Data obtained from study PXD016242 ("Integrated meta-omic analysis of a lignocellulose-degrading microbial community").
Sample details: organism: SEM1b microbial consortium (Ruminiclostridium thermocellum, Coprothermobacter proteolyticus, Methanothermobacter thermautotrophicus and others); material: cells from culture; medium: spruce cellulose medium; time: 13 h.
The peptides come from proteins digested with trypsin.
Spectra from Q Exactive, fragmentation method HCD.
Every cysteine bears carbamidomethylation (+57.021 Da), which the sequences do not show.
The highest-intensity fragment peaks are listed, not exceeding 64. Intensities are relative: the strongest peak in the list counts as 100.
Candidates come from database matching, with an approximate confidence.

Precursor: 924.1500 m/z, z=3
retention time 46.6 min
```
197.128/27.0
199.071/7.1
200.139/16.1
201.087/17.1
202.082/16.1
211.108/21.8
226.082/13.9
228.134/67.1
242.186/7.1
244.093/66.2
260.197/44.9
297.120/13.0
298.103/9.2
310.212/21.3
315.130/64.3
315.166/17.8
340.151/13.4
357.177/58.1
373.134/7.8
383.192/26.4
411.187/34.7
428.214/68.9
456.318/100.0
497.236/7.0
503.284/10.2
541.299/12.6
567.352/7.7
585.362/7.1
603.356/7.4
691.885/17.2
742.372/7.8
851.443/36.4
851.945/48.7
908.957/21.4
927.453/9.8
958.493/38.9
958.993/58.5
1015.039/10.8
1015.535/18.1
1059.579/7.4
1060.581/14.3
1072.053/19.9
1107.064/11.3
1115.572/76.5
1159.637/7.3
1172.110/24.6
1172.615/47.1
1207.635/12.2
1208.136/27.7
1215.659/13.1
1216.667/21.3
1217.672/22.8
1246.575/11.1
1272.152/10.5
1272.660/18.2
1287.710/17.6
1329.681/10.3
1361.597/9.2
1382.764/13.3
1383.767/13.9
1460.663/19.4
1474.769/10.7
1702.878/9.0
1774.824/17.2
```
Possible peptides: {"INEAISNIVN[+0.9840]GFDGVREENLEPVLK": "90%"}
PTMs: deamidation on N10
Elemental formula: C121H196N32O42
Calculated mass: 2769.4185 Da
Precursor error: +3.5 ppm
Explained intensity: 82%
Bond coverage: 13 of 24
Ions assigned:
```
197.128/27.0 [internal-PV]
199.071/7.1 [?]
200.139/16.1 [a2]
201.087/17.1 [internal-EA]
202.082/16.1 [internal-SN]
211.108/21.8 [b2-NH3]
226.082/13.9 [internal-NE-H2O]
228.134/67.1 [b2]
242.186/7.1 [y2-H2O]
244.093/66.2 [internal-NE]
260.197/44.9 [y2]
297.120/13.0 [internal-NEA-H2O]
298.103/9.2 [?]
310.212/21.3 [internal-PVL]
315.130/64.3 [internal-NEA]
315.166/17.8 [internal-ISN]
340.151/13.4 [b3-NH3]
357.177/58.1 [b3]
373.134/7.8 [internal-EEN]
383.192/26.4 [?]
411.187/34.7 [b4-NH3]
428.214/68.9 [b4]
456.318/100.0 [y4]
497.236/7.0 [?]
503.284/10.2 [?]
541.299/12.6 [b5]
567.352/7.7 [y5-H2O]
585.362/7.1 [y5]
603.356/7.4 [?]
691.885/17.2 [y12++]
742.372/7.8 [b7]
851.443/36.4 [y15++]
851.945/48.7 [y15++ 13C]
908.957/21.4 [y16++]
927.453/9.8 [?]
958.493/38.9 [y17++]
958.993/58.5 [y17++ 13C]
1015.039/10.8 [y18++]
1015.535/18.1 [y18++ 13C]
1059.579/7.4 [?]
1060.581/14.3 [?]
1072.053/19.9 [y19++]
1107.064/11.3 [y20-NH3++]
1115.572/76.5 [y20++]
1159.637/7.3 [?]
1172.110/24.6 [y21++]
1172.615/47.1 [y21++ 13C]
1207.635/12.2 [y22++]
1208.136/27.7 [y22++ 13C]
1215.659/13.1 [?]
1216.667/21.3 [?]
1217.672/22.8 [?]
1246.575/11.1 [?]
1272.152/10.5 [y23++]
1272.660/18.2 [y23++ 13C]
1287.710/17.6 [?]
1329.681/10.3 [?]
1361.597/9.2 [?]
1382.764/13.3 [y12]
1383.767/13.9 [y12 13C]
1460.663/19.4 [?]
1474.769/10.7 [?]
1702.878/9.0 [?]
1774.824/17.2 [?]
```